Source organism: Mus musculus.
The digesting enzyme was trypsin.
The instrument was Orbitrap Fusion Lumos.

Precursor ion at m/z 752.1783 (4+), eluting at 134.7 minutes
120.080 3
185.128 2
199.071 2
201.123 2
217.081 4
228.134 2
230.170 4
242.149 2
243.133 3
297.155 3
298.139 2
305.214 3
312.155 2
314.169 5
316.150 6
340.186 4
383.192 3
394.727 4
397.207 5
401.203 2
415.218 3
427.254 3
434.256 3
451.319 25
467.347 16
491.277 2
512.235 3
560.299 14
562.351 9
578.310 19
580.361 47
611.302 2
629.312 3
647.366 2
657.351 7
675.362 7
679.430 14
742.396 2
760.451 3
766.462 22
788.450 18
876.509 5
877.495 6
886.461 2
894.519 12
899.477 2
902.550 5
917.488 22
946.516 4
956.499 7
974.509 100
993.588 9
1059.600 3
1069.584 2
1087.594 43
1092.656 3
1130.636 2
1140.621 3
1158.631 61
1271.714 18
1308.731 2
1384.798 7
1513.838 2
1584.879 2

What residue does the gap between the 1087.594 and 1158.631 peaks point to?
Between the peaks lies a gap of 71.037, matching alanine (A), for which the residue mass is 71.037.

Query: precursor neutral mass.
The calculation (m/z − 1.00728) × 4 returns 3004.684 Da.

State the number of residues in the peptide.
Length: 23 residues.

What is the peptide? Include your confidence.
(tmtpro)-EGSPLEGLALLEALSEVVQSVEK(tmtpro) (confidence 0.99)

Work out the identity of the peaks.
internal LA at 185.128, internal SE-H2O at 199.071, internal LS at 201.123, internal SE at 217.081, internal VQ at 228.134, internal GLA at 242.149, internal LE at 243.133, internal SEV-H2O at 298.139, intact tag at 305.214, internal LEA at 314.169, internal SEV at 316.150, internal PLE at 340.186, internal PLEG at 397.207, internal EALS at 401.203, internal SEVV at 415.218, internal ALLE at 427.254, b(1) at 434.256, y(1) at 451.319, b(2) at 491.277, b(3)-H2O at 560.299, y(2)-H2O at 562.351, b(3) at 578.310, y(2) at 580.361, a(4) at 647.366, b(4)-H2O at 657.351, b(4) at 675.362, y(3) at 679.430, a(5) at 760.451, y(4) at 766.462, b(5) at 788.450, y(5)-H2O at 876.509, y(5)-NH3 at 877.495, y(5) at 894.519, b(6)-H2O at 899.477, b(6) at 917.488, a(7) at 946.516, b(7)-H2O at 956.499, b(7) at 974.509, y(6) at 993.588, a(8) at 1059.600, b(8)-H2O at 1069.584, b(8) at 1087.594, y(7) at 1092.656, a(9) at 1130.636, b(9)-H2O at 1140.621, b(9) at 1158.631, b(10) at 1271.714, y(9) at 1308.731, b(11) at 1384.798, b(12) at 1513.838, b(13) at 1584.879

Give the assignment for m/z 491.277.
m/z 491.277, ion b(2), the first 2 residues (EG), charge 1+.

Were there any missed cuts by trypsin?
Zero missed sites.

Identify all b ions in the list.
b1, b2, b3, b4, b5, b6, b7, b8, b9, b10, b11, b12 and b13.

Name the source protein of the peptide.
Elongator complex protein 1 (Elp1, Q7TT37), residues 1210 to 1232.